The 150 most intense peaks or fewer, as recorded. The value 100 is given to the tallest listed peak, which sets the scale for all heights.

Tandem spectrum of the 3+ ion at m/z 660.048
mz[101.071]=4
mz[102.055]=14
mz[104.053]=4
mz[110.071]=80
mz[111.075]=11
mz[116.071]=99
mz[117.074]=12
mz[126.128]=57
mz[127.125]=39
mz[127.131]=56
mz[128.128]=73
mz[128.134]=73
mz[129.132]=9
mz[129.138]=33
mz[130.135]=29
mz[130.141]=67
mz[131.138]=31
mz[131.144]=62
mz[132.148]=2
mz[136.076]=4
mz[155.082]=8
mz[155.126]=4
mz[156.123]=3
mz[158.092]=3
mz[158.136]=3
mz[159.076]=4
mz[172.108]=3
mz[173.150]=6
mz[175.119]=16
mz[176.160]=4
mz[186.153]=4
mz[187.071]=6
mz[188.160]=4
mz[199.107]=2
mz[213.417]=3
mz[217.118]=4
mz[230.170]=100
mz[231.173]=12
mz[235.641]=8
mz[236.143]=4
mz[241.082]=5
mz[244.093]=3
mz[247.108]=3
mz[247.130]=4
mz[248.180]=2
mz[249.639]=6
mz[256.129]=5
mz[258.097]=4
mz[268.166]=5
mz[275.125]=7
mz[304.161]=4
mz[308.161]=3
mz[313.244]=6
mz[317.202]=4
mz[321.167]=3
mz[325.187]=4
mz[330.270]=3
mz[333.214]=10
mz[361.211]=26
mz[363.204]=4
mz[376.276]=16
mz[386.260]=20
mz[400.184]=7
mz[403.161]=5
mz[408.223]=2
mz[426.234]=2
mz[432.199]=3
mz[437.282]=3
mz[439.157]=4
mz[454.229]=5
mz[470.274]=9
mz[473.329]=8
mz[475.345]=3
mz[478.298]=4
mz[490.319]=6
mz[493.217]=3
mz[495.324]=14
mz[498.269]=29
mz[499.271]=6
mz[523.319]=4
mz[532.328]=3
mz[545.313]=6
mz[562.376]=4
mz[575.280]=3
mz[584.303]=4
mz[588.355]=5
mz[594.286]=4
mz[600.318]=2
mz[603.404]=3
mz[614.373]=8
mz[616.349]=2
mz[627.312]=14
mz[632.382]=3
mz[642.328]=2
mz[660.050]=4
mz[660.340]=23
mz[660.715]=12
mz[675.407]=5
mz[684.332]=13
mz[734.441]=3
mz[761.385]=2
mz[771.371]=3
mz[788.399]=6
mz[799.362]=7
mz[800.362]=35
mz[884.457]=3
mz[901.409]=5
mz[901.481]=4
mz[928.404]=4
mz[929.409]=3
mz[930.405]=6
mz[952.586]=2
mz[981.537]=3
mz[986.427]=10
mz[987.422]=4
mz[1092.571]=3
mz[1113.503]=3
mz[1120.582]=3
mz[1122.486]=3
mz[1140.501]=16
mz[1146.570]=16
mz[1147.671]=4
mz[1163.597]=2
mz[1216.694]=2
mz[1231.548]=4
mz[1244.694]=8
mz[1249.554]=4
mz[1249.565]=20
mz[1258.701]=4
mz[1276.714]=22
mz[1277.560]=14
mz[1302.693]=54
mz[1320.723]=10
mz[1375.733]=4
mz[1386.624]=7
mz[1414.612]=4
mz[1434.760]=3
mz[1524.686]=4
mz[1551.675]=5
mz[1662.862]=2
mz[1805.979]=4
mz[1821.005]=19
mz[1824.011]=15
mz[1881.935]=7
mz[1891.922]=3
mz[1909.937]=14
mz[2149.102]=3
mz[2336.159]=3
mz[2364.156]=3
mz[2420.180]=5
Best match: (+229.16)-TTYK(+229.16)YEMINK(+229.16) - 90%
Theoretical neutral mass: 1977.1214 Da | Explained intensity: 41% | Bond coverage: 5 of 9 | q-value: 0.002 | From protein: Eukaryotic translation initiation factor 3 subunit L (EIF3L, Q9Y262) | Neutral mass: 1977.122 Da
Marked peaks:
- tag ion, 230.170
- tag reporter, 128.128
- tag reporter, 128.134
- tag reporter, 130.141
- tag reporter, 131.144
- tag reporter, 126.128
- tag reporter, 127.131
- tag reporter, 127.125
- tag reporter, 129.138
- tag reporter, 131.138
- tag reporter, 130.135
- y1, 376.276
- imm E, 102.055
- tag ion iso1, 231.173
- tag reporter, 129.132
- b6, 1244.694
- y2, 490.319
- b7, 1375.733
- precursor^3+, 660.050
- imm Y, 136.076
- imm M, 104.053
- y3, 603.404
- y4, 734.441
- tag reporter iso1, 132.148
- a6, 1216.694
- b4, 952.586

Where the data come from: Sample organism: Homo sapiens. Conditions of this sample: material: esophageal biopsy; multiplexed: Barrett's esophagus, paired adjacent normal and non-Barrett's control biopsies. Proteins were cut into peptides with trypsin. Data were collected on Q Exactive HF-X. The software merged each recognised isotope cluster into one peak at charge 1.